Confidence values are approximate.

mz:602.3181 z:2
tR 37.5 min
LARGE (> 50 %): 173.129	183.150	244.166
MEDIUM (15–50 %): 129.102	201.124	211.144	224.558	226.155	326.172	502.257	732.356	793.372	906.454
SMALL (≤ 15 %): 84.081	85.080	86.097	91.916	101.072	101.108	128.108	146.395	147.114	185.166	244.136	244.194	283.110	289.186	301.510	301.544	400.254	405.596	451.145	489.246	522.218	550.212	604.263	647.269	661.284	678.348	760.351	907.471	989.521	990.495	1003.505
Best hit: TVPIDYDGVPK (prob. 0.99)
Chemical formula: C55H86N12O18
Monoisotopic mass: 1202.6183 Da
Precursor error: +2.8 ppm
Bond coverage: 7 of 10
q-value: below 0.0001
From protein: Dihydrolipoyl dehydrogenase (lpdA, A0ABY6I409)
Position in protein: 333-343
Species: Streptomyces peucetius
Observed mass: 1202.622 Da
Peak labels: 84.081: imm. K-NH3, 86.097: imm. L/I, 101.108: imm. K, 129.102: y1-H2O, 147.114: y1, 173.129: a2, 183.150: internal PI-CO, 201.124: b2, 211.144: internal PI, 226.155: y2-H2O, 244.166: y2, 326.172: internal PID, 400.254: y4, 451.145: internal DYDG, 502.257: y9 2+, 604.263: internal PIDYD, 661.284: internal PIDYDG, 678.348: y6, 793.372: y7, 906.454: y8, 1003.505: y9

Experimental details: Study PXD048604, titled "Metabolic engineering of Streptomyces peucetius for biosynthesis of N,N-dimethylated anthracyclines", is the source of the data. Sample species: Streptomyces peucetius subsp. caesius. Digest: trypsin. Fragmentation was carried out by HCD, with Q Exactive HF as the instrument.